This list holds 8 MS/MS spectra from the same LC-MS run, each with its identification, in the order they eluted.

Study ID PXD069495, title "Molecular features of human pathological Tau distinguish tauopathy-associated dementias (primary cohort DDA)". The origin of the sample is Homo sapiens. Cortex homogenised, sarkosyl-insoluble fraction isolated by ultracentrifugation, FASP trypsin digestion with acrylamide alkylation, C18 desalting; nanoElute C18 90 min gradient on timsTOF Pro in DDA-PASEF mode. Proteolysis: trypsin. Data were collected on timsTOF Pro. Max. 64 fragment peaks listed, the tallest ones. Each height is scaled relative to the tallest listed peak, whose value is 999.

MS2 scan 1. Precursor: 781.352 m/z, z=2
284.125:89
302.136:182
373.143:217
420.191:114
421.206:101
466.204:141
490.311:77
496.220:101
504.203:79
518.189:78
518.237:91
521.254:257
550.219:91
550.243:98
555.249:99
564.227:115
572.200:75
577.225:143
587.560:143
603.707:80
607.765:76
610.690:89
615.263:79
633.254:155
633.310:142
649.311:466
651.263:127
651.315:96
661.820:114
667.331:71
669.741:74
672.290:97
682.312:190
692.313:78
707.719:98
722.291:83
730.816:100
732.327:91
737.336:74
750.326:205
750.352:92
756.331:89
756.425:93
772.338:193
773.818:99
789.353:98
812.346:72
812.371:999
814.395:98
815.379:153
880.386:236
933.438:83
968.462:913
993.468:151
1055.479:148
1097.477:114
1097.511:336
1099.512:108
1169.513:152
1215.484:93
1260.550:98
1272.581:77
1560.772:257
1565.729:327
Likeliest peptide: AETYEGVYQC(pam)TAR (confidence 99%)
Modified residues: propionamide on C10 | Monoisotopic mass: 1560.6879 Da | Protein: Neuronal cell adhesion molecule (NRCAM, Q92823) | Order not fixed by the main ion series: A1-T3, T11-R13
Fragment ions: 284.125 (b3-18), 302.136 (b3), 521.254 (y4), 633.254 (b6-18), 649.311 (y5), 651.263 (b6), 732.327 (b7-18), 750.326 (b7), 772.338 (parent-18^2+), 812.371 (y6), 968.462 (y8), 1097.511 (y9), 1215.484 (b10), 1260.550 (y10)

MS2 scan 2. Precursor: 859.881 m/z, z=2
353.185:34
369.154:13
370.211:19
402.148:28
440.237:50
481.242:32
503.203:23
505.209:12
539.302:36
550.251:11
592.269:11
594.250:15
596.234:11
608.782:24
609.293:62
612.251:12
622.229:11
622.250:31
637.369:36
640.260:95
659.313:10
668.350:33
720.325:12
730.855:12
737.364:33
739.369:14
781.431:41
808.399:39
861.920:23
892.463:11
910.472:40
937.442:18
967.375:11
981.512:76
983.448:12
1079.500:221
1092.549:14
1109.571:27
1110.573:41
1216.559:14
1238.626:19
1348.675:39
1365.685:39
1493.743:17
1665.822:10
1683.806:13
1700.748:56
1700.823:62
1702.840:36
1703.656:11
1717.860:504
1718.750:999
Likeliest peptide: (ac)-TEETHPDDDSYIVR (confidence 90%)
Modified residues: acetylation on the N-terminus | Monoisotopic mass: 1717.7431 Da | Protein: Sprouty-related, EVH1 domain-containing protein 2 (SPRED2, Q7Z698) | Order not fixed by the main ion series: T1-E3, P6-D8, S10-R14
Fragment ions: 402.148 (b3), 503.203 (b4), 608.782 (y10^2+), 622.250 (b5-18), 637.369 (y5), 640.260 (b5), 659.313 (y11^2+), 967.375 (b8), 1079.500 (y9), 1216.559 (y10), 1718.750 (parent)

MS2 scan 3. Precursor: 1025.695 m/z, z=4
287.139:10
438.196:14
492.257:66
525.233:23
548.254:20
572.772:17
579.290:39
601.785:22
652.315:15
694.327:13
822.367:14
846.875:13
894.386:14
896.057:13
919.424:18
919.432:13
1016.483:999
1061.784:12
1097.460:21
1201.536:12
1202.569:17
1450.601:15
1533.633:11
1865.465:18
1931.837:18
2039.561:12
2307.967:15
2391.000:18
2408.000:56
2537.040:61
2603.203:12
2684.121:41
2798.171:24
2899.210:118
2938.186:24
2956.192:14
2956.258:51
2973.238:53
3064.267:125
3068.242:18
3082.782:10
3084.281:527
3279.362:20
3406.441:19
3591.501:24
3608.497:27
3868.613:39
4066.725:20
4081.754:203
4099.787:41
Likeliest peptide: DNSGSHGSPTSGM(ox)LHGVFFSC(pam)NTEFNTGQPPQDSPYGR (confidence 90%)
Modified residues: oxidation on M13 and propionamide on C21 | Monoisotopic mass: 4098.7497 Da | Protein: Phytanoyl-CoA hydroxylase-interacting protein (PHYHIP, Q92561) | Order not fixed by the main ion series: D1-F19, S20-T23, P35-Y36, G37-R38
Fragment ions: 438.196 (internal PPQD), 492.257 (y4), 525.233 (internal PPQDS), 572.772 (y10^2+), 579.290 (y5), 694.327 (y6), 822.367 (y7), 846.875 (y15^2+), 919.424 (y8), 1016.483 (y9), 1201.536 (y11), 1533.633 (b29-18^2+), 1931.837 (b19), 2391.000 (b23-17), 2408.000 (b23), 2537.040 (b24), 2684.121 (b25), 2798.171 (b26), 2899.210 (b27), 2938.186 (b28-18), 2956.258 (b28), 3084.281 (b29), 3406.441 (b32), 3591.501 (b34-17), 3608.497 (b34), 3868.613 (b36)

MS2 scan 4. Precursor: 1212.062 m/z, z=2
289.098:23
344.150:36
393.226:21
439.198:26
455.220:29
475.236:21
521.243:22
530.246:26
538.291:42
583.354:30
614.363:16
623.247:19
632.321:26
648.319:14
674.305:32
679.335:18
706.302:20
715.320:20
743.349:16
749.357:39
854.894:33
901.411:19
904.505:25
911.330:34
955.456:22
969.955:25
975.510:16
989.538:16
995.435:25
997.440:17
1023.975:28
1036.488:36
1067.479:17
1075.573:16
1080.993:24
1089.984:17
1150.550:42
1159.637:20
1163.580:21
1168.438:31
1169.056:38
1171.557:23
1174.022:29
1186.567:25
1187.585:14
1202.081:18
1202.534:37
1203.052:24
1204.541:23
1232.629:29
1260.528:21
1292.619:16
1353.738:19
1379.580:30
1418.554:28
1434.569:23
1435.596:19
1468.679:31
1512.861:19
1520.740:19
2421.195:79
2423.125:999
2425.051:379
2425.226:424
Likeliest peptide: C(pam)NQIANELC(pam)EC(pam)PELLGSAFR (confidence 90%)
Modified residues: propionamide on C1, propionamide on C9 and propionamide on C11 | Monoisotopic mass: 2422.1079 Da | Protein: Glutamate--cysteine ligase catalytic subunit (GCLC, P48506) | Order not fixed by the main ion series: C1-N2, Q3-I4, A5-N6, E7-C9, P12-S17, A18-R20
Fragment ions: 289.098 (b2), 393.226 (y3), 530.246 (b4), 715.320 (b6), 854.894 (y14^2+), 989.538 (y9), 1163.580 (y10), 1203.052 (parent-18^2+), 1260.528 (b10), 1292.619 (y11), 1434.569 (b11)

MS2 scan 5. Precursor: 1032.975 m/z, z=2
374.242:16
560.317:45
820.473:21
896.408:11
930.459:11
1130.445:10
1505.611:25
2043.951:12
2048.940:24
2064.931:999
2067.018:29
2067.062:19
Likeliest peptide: (pyro)-QPTFC(pam)SHC(pam)TDFIWGIGK (confidence 90%)
Modified residues: cyclisation to pyroglutamate on the N-terminus, propionamide on C5 and propionamide on C8 | Monoisotopic mass: 2063.9234 Da | Protein: Protein kinase C gamma type (PRKCG, P05129) | Order not fixed by the main ion series: Q1-T9, F11-I12, G14-K17
Fragment ions: 374.242 (y4), 560.317 (y5), 820.473 (y7), 1130.445 (b9), 1505.611 (b12), 2064.931 (parent)

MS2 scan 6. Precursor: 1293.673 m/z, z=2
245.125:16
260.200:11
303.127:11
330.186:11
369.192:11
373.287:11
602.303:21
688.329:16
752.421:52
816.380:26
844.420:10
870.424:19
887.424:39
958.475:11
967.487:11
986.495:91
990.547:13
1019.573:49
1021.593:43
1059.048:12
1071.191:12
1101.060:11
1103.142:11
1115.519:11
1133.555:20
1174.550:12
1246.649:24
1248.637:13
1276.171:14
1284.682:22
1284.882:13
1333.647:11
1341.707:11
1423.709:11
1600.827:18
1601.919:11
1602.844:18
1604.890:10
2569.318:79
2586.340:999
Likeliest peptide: GSGALSQSQAVFLSSFPAVYSELLK (confidence 90%)
Modified residues: none | Monoisotopic mass: 2585.3377 Da | Protein: Dedicator of cytokinesis protein 4 (DOCK4, Q8N1I0) | Order not fixed by the main ion series: G1-L5, S6-S8, S14-F16, P17-V19, Y20-E22, L24-K25
Fragment ions: 260.200 (y2), 373.287 (y3), 688.329 (b8), 752.421 (y6), 816.380 (b9), 887.424 (b10), 986.495 (b11), 1019.573 (y9), 1101.060 (y20^2+), 1133.555 (b12), 1246.649 (b13), 1284.682 (parent-18^2+), 2586.340 (parent)

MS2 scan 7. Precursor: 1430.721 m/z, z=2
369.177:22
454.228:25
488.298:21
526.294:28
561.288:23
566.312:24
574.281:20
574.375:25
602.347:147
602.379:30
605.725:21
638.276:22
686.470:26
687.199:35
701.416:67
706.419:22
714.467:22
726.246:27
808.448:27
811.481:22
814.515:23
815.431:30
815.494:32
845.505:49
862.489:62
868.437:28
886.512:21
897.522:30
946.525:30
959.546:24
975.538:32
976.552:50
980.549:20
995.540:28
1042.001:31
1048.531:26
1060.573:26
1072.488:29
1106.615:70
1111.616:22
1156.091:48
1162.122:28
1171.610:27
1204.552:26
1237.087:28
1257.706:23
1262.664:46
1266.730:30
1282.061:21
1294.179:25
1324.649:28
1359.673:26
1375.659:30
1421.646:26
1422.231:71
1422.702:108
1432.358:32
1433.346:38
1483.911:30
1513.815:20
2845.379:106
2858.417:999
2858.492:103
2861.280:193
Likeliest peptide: LVQFLLMNPANDGGQWDM(ox)LVNIVEK (confidence 85%)
Modified residues: oxidation on M18 | Monoisotopic mass: 2859.4299 Da | Protein: Bleomycin hydrolase (BLMH, Q13867) | Order not fixed by the main ion series: L1-V2, Q3-F4, P9-Q15, W16-M18, N21-K25
Fragment ions: 488.298 (b4), 602.347 (y5), 686.470 (a6), 701.416 (y6), 714.467 (b6), 814.515 (y7), 845.505 (b7), 959.546 (b8), 1262.664 (y10), 1324.649 (y23^2+), 1422.231 (parent-17^2+)

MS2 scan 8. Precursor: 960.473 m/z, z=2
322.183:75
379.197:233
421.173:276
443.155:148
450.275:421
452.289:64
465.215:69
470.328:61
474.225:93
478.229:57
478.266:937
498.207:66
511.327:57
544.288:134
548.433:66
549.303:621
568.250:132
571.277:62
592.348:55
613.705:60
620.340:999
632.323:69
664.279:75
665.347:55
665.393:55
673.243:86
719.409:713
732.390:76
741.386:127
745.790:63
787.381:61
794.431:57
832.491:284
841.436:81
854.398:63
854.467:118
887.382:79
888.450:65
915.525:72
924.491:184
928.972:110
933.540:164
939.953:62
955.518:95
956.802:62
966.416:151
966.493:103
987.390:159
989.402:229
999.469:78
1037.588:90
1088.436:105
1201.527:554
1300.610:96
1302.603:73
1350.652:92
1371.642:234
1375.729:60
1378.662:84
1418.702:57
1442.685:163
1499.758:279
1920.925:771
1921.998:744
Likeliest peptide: DHIC(pam)KDM(ox)SALVAARM(ox)R (confidence 90%)
Modified residues: propionamide on C4, oxidation on M7 and oxidation on M15 | Monoisotopic mass: 1918.9176 Da | Protein: DNA (cytosine-5)-methyltransferase 1 (DNMT1, P26358) | Order not fixed by the main ion series: D1-A9, R14-R16
Fragment ions: 478.266 (y3), 549.303 (y4), 620.340 (y5), 719.409 (y6), 832.491 (y7), 1088.436 (b9), 1201.527 (b10), 1300.610 (b11), 1371.642 (b12), 1442.685 (b13)